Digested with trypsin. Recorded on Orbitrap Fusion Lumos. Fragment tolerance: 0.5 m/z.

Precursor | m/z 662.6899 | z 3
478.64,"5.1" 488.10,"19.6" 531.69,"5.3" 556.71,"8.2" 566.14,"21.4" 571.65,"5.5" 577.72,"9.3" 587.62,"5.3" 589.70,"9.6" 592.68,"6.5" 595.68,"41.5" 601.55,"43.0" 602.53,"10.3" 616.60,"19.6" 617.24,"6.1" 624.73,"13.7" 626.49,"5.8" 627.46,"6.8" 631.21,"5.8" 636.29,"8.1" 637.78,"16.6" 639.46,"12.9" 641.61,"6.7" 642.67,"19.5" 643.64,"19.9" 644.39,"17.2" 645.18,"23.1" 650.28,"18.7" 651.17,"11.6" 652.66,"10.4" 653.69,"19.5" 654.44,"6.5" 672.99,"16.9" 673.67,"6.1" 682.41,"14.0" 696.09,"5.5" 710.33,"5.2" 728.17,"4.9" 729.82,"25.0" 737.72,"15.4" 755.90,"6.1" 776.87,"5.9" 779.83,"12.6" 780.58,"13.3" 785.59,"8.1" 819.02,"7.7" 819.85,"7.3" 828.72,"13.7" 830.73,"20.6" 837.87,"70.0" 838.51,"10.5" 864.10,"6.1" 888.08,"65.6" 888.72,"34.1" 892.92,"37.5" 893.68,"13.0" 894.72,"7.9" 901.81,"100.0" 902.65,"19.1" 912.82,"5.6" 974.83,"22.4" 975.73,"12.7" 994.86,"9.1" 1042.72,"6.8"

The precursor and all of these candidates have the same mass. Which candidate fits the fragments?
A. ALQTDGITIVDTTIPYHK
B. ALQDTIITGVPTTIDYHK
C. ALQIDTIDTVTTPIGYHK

Answer: B
Per candidate, the matched b and y ions number 6 for A, 12 for B and 8 for C.

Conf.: 99%
Ions assigned: 566.14 [y10++]; 616.60 [y11++]; 672.99 [y12++]; 779.83 [y14++]; 837.87 [y15++]; 901.81 [y16++]; 601.55 [y16+++]; 838.51 [b8-H2O]